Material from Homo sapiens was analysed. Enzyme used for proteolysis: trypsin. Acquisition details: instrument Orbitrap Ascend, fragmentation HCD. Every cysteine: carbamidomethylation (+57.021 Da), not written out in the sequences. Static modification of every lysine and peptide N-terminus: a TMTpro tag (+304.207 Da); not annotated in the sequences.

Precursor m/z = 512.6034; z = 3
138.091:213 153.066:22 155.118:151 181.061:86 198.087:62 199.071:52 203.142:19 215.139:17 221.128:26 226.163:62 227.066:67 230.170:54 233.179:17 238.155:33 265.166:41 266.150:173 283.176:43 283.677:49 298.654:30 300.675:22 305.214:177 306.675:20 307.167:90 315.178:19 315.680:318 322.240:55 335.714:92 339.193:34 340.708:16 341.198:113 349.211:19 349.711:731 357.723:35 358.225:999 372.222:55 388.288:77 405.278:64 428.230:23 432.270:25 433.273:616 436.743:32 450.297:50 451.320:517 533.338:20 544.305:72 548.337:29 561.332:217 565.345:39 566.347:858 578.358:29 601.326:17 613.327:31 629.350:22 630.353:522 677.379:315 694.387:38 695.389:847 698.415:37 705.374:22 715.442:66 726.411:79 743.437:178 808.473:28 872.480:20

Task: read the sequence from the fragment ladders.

Precursor (3+) at m/z 512.6034: neutral mass 1534.788 Da.

Reading from the C-terminal end, the y series starts at water plus a proton (19.018):
y1 451.320: +432.302 = K(+304.21)
y2 566.347: +115.027 = D
y3 695.389: +129.042 = E
y4 808.473: +113.084 = L/I
How far from the last y ion to MH+? 727.32 = a gap of unknown composition

From the N-terminus, the b series, with one proton (1.007) as its origin:
b1 433.273: +432.266 = Q with the terminal +304.21
b2 561.332: +128.059 = Q

b 561.332 plus y 808.473 differs from the neutral mass plus two protons by 167.00 = S(+79.97)

Spectrum assigned to QQS[Phospho]IEDK (calc. 1534.789 Da). Caveat: nothing in these steps tells L from I.

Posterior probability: 0.99
Identified fragments: 451.320: y1, 226.163: y1^2, 566.347: y2, 283.677: y2^2, 695.389: y3, 808.473: y4, 433.273: b1, 561.332: b2, 548.337: y2-H2O, 677.379: y3-H2O, 339.193: y3-H2O^2, 544.305: b2-NH3, 630.353: b3-H3PO4, 743.437: b4-H3PO4, 872.480: b5-H3PO4, 405.278: a1, 533.338: a2, 305.214: cleaved tag